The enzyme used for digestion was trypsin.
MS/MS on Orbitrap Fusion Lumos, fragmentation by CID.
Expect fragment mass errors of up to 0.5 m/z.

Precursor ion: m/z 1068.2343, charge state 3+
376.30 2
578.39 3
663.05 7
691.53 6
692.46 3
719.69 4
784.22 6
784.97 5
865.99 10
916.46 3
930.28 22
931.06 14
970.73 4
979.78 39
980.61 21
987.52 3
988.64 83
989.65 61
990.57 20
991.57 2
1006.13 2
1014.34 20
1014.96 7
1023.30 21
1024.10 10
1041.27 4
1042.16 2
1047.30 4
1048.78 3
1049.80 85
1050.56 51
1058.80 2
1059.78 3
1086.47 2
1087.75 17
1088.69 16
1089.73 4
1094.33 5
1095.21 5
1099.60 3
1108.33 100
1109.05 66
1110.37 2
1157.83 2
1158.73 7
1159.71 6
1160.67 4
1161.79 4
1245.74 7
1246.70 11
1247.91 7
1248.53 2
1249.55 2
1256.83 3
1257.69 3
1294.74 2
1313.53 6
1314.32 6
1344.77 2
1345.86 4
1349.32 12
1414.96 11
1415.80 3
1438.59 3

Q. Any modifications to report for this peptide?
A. Yes, the peptide bears a TMT 6/10/11-plex tag on the N-terminus and a TMT 6/10/11-plex tag on K25.

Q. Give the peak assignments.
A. y1 = 376.30; y3 = 578.39; b10 2+ = 663.05; y4 = 691.53; y4 M+1 = 692.46; b14 2+ = 930.28; b15 2+ = 979.78; y7 = 988.64; y7 M+1 = 989.65; b16-H2O 2+ = 1014.34; b16 2+ or y17-H2O 2+ = 1023.30; b17-H2O 2+ = 1049.80; b17 2+ = 1058.80; y8 = 1087.75; b18 2+ = 1108.33; y9 = 1158.73; y9 M+1 = 1159.71; y10 = 1245.74; b21 2+ = 1256.83; y11 = 1344.77

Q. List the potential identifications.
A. (tmt)-VDIDDHTDLAIEYEVSAVPTVLAMK(tmt), very strong

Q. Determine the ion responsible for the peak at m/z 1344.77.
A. m/z 1344.77 is y11: the last 11 residues (VSAVPTVLAMK), charge 1+.

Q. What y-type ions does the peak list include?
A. y1, y3, y4, y7, y8, y9, y10 and y11.

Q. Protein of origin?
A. Thioredoxin, mitochondrial (TXN2, Q99757), residues 116 to 140.